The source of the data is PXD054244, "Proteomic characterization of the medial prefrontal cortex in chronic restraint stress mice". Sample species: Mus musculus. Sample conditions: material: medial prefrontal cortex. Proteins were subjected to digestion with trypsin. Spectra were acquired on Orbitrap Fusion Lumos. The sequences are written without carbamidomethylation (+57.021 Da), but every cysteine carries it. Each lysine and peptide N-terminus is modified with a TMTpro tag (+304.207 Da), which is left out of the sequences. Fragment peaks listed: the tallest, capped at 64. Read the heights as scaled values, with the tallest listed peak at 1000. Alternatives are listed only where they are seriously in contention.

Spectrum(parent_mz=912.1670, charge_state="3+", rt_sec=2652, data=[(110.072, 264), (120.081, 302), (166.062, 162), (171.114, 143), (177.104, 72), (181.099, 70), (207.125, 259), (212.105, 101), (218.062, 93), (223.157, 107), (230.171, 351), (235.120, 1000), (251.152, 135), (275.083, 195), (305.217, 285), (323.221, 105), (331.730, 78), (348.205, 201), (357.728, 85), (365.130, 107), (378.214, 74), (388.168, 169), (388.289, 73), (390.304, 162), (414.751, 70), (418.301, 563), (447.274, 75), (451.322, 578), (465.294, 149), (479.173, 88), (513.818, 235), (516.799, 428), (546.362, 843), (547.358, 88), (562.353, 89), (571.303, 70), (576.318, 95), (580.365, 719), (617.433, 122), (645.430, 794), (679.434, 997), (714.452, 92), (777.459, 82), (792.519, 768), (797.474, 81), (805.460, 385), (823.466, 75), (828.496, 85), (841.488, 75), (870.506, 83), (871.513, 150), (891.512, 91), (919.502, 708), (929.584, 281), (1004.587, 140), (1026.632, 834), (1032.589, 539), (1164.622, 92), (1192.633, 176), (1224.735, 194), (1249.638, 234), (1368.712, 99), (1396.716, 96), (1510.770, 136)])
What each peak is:
immonium H: 110.07
immonium F: 120.08
int. PH-CO: 207.13
int. NP: 212.11
int. CG: 218.06
int. HL-CO: 223.16
int. PH: 235.12
int. HL: 251.15
int. CN: 275.08
intact tag: 305.22
int. PHL: 348.21
int. CGF: 365.13
int. QVC: 388.17
a1: 390.30
b1: 418.30
int. PHLV: 447.27
y1: 451.32
y5 2+: 465.29
int. CGFN: 479.17
y6 2+: 513.82
b2: 546.36
y2-H2O: 562.35
int. PHLVE: 576.32
y2: 580.37
a3: 617.43
b3: 645.43
y3: 679.43
y4: 792.52
b4: 805.46
a5: 891.51
b5: 919.50
y5: 929.58
a6: 1004.59
y6: 1026.63
b6: 1032.59
a7: 1164.62
b7: 1192.63
y8: 1224.74
b8: 1249.64
a9: 1368.71
b9: 1396.72
b10: 1510.77
What it could be:
1) LQVCNLCGFNPTPHLVEK (prob. 99%)
Modifications: only the fixed ones | Monoisotopic mass: 2733.4592 Da | Precursor mass error: +7.3 ppm | Protein match: Protein bassoon (Bsn, O88737) | Organism: Mus musculus | Observed mass: 2733.479 Da | Order not shown by the fragments: P11-T12